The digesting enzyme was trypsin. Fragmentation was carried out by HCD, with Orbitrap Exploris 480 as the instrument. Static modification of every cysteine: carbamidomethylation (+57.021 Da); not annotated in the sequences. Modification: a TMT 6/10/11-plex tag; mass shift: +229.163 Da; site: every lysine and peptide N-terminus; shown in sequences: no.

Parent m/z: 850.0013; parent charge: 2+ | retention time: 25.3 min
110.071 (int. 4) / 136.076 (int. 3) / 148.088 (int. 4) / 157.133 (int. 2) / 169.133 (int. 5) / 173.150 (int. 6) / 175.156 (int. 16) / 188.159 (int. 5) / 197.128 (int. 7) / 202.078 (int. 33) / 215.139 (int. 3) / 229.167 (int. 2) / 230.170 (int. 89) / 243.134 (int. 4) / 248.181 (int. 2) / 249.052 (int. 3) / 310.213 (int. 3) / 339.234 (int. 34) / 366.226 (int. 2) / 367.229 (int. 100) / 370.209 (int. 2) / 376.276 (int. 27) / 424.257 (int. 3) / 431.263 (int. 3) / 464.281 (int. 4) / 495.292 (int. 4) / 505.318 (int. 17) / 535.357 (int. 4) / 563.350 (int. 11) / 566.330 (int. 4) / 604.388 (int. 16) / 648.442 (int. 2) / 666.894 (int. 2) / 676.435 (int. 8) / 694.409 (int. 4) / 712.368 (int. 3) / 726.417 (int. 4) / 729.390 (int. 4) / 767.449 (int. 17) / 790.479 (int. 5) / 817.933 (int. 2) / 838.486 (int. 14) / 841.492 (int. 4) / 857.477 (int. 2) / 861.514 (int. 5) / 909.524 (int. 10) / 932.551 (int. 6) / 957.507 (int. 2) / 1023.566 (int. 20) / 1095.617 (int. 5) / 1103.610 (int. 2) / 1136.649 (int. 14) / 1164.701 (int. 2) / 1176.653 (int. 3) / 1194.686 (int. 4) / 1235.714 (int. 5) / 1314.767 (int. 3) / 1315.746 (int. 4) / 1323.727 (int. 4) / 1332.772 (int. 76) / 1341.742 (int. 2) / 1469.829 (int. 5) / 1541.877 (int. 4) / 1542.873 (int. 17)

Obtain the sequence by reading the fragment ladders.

The precursor's neutral mass is 1697.988 Da, given m/z 850.0013 and charge 2+.

y ladder as read from the C-terminus, with water plus a proton (19.018) as the base:
y1 376.276: +357.258 = K(+229.16)
y2 505.318: +129.042 = E
y3 604.388: +99.070 = V
y4 767.449: +163.061 = Y
y5 838.486: +71.037 = A
y6 909.524: +71.038 = A
y7 1023.566: +114.042 = N
y8 1136.649: +113.083 = L/I
y9 1235.714: +99.065 = V
y10 1332.772: +97.058 = P
Remaining mass between the last y ion and MH+: 366.22 = H with the terminal +229.16

b series read N-terminus first; origin at a proton (1.007):
b1 367.229: +366.222 = H with the terminal +229.16
b2 464.281: +97.052 = P
b3 563.350: +99.069 = V
b4 676.435: +113.085 = L/I
b5 790.479: +114.044 = N
b6 861.514: +71.035 = A
b7 932.551: +71.037 = A
b8 1095.617: +163.066 = Y
b9 1194.686: +99.069 = V
b10 1323.727: +129.041 = E
MH+ less water exceeds the last b ion by 357.26, corresponding to K(+229.16)

The match is the peptide HPVINAAYVEK. Its calculated mass is 1697.987 Da. The masses do not tell L from I, so that choice is not read from the ladders.

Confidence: very high, 99%
Ions assigned: 367.229 = b1+, 230.170 = intact tag, 1332.772 = y10+, 339.234 = a1+, 376.276 = y1+, 1023.566 = y7+, 767.449 = y4+, 505.318 = y2+, 604.388 = y3+, 838.486 = y5+, 1136.649 = y8+, 563.350 = b3+, 909.524 = y6+, 676.435 = b4+, 197.128 = int. PV, 932.551 = b7+, 790.479 = b5+, 169.133 = int. PV-CO, 1235.714 = y9+, 861.514 = b6+, 1095.617 = b8+, 566.330 = int. PVINAA, 1194.686 = b9+, 495.292 = int. PVINA, 464.281 = b2+, 1315.746 = y10-NH3+, 110.071 = immonium H, 535.357 = a3+, 841.492 = parent-NH3++, 1323.727 = b10+, 136.076 = immonium Y, 1314.767 = y10-H2O+, 424.257 = int. PVIN, 310.213 = int. PVI, 431.263 = b6++, 648.442 = a4+, 666.894 = y10++, 370.209 = int. INAA